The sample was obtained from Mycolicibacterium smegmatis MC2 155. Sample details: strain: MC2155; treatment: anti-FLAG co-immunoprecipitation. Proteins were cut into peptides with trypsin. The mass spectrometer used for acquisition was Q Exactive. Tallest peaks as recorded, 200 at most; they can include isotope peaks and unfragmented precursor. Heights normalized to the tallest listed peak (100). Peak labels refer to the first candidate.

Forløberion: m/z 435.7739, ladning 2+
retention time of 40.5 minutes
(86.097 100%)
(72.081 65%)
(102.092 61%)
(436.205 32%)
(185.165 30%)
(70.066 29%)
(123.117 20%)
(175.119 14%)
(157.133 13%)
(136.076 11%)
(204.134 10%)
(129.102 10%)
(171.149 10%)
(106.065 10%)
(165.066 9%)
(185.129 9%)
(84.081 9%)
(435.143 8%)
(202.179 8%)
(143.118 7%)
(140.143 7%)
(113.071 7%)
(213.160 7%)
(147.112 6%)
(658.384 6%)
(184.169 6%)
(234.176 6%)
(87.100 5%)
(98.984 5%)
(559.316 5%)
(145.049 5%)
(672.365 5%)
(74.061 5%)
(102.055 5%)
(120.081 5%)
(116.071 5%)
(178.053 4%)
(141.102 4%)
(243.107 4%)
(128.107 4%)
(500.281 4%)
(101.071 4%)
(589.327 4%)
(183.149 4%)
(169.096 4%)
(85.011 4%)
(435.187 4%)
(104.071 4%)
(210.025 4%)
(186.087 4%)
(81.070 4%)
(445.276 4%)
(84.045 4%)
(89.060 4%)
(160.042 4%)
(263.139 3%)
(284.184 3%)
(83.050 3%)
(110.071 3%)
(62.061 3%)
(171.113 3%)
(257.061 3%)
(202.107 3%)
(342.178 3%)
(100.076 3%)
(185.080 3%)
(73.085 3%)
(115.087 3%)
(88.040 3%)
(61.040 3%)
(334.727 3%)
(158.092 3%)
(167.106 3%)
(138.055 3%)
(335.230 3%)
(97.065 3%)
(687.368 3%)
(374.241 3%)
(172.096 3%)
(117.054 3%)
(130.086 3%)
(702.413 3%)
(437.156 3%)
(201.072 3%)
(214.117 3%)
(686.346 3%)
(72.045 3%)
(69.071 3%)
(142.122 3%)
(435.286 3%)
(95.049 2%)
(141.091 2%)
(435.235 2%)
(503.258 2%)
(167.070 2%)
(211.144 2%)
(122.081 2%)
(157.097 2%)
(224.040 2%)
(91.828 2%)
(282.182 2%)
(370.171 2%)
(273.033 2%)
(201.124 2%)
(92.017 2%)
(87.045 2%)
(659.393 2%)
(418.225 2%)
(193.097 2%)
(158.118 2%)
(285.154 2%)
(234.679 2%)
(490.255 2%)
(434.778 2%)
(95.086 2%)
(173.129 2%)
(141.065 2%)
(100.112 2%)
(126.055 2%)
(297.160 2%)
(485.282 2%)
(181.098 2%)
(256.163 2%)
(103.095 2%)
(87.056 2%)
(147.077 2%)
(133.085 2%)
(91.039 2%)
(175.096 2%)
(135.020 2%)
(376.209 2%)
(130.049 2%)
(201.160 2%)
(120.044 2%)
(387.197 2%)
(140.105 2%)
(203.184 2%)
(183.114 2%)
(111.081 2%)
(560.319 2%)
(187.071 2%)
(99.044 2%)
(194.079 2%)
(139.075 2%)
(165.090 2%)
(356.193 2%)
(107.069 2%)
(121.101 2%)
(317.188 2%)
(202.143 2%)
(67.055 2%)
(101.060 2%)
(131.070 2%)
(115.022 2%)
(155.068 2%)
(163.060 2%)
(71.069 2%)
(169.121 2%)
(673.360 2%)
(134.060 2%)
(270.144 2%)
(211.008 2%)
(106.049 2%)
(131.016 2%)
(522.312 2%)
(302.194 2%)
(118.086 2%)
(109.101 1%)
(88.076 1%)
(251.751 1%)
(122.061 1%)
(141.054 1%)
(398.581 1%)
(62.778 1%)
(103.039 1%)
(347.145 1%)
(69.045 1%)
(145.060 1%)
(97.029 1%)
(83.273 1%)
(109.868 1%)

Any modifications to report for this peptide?
No modification to report.

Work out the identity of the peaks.
147.112: y1 | 204.134: y2 | 374.241: y4 | 445.276: y5 | 559.316: y6 | 658.384: y7 | 213.160: b2 | 129.102: y1-H2O | 130.086: y1-NH3 | 185.165: a2 | 243.107: internal NAG | 285.154: internal VNA | 342.178: internal VNAG | 356.193: internal NAGI | 72.081: imm. V | 84.081: imm. K-NH3 | 86.097: imm. L/I | 87.056: imm. N | 73.085: imm. V isotope | 87.100: imm. L/I isotope | 560.319: y6 isotope | 659.393: y7 isotope

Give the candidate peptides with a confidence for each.
VIVNAGIGK (prob. 0.98)